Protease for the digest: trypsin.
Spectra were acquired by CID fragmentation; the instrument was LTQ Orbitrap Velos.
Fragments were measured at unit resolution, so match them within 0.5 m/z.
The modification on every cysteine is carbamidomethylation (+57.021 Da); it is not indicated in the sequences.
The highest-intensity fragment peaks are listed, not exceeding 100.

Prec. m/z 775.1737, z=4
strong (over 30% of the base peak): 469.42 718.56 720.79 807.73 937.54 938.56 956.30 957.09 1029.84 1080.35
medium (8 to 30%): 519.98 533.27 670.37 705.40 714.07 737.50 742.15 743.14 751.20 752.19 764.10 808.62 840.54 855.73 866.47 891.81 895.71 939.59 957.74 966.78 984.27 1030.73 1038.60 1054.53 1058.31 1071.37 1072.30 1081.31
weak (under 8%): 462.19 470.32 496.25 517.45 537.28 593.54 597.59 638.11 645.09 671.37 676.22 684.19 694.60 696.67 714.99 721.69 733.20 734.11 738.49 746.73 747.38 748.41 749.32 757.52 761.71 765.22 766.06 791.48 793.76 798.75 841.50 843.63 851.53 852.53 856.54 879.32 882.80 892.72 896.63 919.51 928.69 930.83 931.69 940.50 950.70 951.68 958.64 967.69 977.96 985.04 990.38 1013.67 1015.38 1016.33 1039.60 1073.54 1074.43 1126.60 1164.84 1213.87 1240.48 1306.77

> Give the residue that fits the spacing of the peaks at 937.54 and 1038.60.
A difference of 101.06 is observed; it matches threonine (T), residue mass 101.05.

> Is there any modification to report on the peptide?
None to report.

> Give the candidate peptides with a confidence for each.
1) KLLSHSLLVTLASHLPSDFTPAVHASLDK (0.90)

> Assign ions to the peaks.
y4 462.19; y9(2+) 469.42; y10(2+) 519.98; y5 533.27; y6 670.37; y6 M+1 671.37; b14-18(2+) 742.15; b14(2+) 751.20; b15(2+) 807.73; y8 840.54; y8 M+1 841.50; y9-18 919.51; y9 937.54; y9 M+1 938.56; y10 1038.60; y10 M+1 1039.60; y20(2+) 1054.53

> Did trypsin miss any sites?
1; cleavage was missed after K1.

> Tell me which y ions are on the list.
y4, y5, y6, y8, y9, y10 and y20.

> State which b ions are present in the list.
b14 and b15.

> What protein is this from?
Hemoglobin subunit alpha (HBA, P01966, Bos taurus), residues 100 to 128.